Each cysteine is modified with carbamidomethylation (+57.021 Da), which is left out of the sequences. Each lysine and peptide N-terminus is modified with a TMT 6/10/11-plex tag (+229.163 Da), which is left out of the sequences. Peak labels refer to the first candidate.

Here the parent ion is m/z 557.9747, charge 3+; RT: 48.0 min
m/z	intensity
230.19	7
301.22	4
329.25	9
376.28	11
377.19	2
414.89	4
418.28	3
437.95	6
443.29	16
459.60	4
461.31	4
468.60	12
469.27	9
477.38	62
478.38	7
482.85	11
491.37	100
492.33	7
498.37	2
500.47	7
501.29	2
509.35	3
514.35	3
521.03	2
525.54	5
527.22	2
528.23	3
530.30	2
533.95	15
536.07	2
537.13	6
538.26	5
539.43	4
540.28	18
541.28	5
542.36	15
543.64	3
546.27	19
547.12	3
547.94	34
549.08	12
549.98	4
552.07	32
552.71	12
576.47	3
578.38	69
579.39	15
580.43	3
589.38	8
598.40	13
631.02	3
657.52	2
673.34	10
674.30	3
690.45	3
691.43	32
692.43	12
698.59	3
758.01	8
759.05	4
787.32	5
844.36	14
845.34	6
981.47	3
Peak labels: 376.28 is y1 +K, 477.38 is y2 +T, 578.38 is y3 +T, 691.43 is y4 +I, 414.89 is y5++ +H, 443.29 is y6++ +G, 500.47 is y7++ +N, 657.52 is y10++ +GQE, 673.34 is b4, 787.32 is b5 +N, 844.36 is b6 +G, 981.47 is b7 +H, 491.37 is b7++, 547.94 is b8++ +I, 598.40 is b9++ +T, 527.22 is b3-NH3, 552.07 is precursor-H2O+++, 377.19 is y1 isotope, 478.38 is y2 isotope, 579.39 is y3 isotope, 674.30 is b4 isotope, 692.43 is y4 isotope, 845.34 is b6 isotope
Putative IDs:
1. EGQENGHITTK (0.99)
Formula: C65[13C]8H120N18[15N]2O24
Monoisotopic mass: 1670.8993 Da
Bond coverage: 8 of 10
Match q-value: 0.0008
From protein: Cation-independent mannose-6-phosphate receptor (IGF2R, P11717)
Residues: 2384-2394
Residues the ladder does not order: G2-E4

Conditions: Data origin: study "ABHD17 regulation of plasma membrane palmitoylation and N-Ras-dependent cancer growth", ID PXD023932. The sample is from Homo sapiens. Recorded for this sample: strain: OCI-AML3; material: cells. Digestion: trypsin. Fragmentation = CID. Fragment tolerance: 0.5 m/z.